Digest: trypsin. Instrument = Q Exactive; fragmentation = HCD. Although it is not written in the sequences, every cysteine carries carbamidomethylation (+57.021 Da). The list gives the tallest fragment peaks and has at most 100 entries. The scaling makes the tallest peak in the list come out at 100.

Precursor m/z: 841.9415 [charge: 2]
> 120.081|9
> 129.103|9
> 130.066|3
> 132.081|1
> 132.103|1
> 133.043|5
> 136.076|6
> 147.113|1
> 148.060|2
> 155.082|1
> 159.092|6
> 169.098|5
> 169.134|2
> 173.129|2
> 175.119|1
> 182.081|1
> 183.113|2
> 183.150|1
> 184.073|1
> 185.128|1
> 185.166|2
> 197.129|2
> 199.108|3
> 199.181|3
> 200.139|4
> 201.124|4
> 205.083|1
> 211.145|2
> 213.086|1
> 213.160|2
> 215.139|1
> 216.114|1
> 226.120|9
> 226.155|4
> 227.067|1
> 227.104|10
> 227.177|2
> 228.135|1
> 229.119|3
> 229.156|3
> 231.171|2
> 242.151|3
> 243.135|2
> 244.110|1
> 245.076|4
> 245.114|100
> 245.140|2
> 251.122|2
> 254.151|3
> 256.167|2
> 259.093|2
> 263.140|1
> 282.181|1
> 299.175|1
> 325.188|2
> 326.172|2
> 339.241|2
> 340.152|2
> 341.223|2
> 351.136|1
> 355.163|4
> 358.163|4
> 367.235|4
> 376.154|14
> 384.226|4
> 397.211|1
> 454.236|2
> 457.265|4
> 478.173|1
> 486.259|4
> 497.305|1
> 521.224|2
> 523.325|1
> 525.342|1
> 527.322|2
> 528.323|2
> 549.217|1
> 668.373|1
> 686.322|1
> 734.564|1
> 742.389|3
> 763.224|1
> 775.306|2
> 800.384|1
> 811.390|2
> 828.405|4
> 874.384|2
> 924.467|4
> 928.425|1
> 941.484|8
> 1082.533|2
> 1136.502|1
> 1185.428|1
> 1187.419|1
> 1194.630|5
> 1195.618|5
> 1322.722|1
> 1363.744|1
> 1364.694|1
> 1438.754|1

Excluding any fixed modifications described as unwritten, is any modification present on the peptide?
Negative.

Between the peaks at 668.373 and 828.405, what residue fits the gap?
The interval measures 160.032 and matches cysteine (C) with carbamidomethylation, residue mass 160.031.

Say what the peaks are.
148.060 (y1), 245.114 (y2), 376.154 (y3), 742.389 (y7), 256.167 (b3), 384.226 (b4), 497.305 (b5), 668.373 (b7), 828.405 (b8), 941.484 (b9), 1194.630 (b12), 1438.754 (b14), 227.104 (y2-H2O), 811.390 (b8-NH3), 924.467 (b9-NH3), 169.134 (int PV-CO), 183.150 (int LP-CO), 185.128 (int AL), 197.129 (int PV), 211.145 (int LP), 242.151 (int LQ), 254.151 (int PVG), 367.235 (int LPVG), 133.043 (immonium C(cam))

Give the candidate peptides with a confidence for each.
AALQIGNCLPVGIMPE
Chance of being right: 0.99